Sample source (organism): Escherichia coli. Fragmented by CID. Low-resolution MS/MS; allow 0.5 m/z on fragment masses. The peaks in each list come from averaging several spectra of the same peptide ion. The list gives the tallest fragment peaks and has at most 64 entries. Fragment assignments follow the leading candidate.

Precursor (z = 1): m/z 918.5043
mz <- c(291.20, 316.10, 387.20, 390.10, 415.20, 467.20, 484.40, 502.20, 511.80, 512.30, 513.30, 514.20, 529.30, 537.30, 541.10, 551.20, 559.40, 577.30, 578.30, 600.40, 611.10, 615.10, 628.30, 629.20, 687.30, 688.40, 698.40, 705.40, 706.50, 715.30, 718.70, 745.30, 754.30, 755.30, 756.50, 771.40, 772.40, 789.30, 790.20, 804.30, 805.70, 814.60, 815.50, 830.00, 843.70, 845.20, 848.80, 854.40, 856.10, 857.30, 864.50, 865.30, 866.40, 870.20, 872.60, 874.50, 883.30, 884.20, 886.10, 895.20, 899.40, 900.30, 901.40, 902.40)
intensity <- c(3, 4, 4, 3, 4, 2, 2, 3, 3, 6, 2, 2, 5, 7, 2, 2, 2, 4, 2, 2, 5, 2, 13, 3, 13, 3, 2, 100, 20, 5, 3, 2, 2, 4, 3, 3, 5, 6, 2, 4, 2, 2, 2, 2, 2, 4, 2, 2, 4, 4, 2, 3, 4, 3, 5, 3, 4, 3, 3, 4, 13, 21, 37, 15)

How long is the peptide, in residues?
The peptide has 9 residues.

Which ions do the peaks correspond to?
{"y7": 705.40, "b6": 628.30, "a7 or y7-H2O": 687.30, "precursor-NH3": 901.40, "b6 iso1": 629.20, "y7 iso1": 706.50}

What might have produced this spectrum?
- NVPAFVSGK [very high]

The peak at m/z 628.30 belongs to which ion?
The ion at m/z 628.30 is b6, corresponding to the first 6 residues (NVPAFV), charge 1+.

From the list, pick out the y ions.
y7.

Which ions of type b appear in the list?
b6.